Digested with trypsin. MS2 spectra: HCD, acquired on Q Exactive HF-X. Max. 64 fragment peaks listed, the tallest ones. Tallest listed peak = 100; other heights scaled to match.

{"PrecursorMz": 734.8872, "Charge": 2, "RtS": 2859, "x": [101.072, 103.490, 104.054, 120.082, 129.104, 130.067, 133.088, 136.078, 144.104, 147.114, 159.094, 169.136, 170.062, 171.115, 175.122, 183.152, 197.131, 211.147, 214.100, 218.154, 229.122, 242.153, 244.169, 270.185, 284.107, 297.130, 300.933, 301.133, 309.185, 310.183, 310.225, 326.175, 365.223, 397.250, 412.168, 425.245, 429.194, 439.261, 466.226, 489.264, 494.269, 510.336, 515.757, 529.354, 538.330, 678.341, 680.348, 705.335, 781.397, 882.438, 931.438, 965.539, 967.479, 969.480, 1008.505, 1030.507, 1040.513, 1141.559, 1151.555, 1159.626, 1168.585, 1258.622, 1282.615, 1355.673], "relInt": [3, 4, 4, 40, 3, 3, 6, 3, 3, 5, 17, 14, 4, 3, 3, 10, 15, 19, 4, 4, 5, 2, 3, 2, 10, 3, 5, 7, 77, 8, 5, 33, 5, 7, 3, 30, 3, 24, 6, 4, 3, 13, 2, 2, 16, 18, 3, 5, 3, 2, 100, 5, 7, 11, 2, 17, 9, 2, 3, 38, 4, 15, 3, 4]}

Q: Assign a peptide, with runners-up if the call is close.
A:
#1 IPVEVPESEWAGR: very high, 99%

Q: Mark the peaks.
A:
931.438  y(8)
326.175  internal PVE
425.245  internal PVEV
439.261  b(4)
211.147  b(2)
678.341  y(12)²⁺
1030.507  y(9)
159.094  imm. W
538.330  b(5)
1258.622  y(11)
510.336  a(5)
183.152  a(2)
466.226  y(8)²⁺
705.335  y(6)
489.264  y(4)
1355.673  y(12)
175.122  y(1)
515.757  y(9)²⁺
Likely also present: WNQASTTWEFAK [z=2] - y(1) 147.114, y(2) 218.154, b(2) 301.133, y(3) 365.223, b(3) 429.194, y(4) 494.269, y(5) 680.348, y(6) 781.397, y(8) 969.480, y(9) 1040.513, y(10) 1168.585, y(11) 1282.615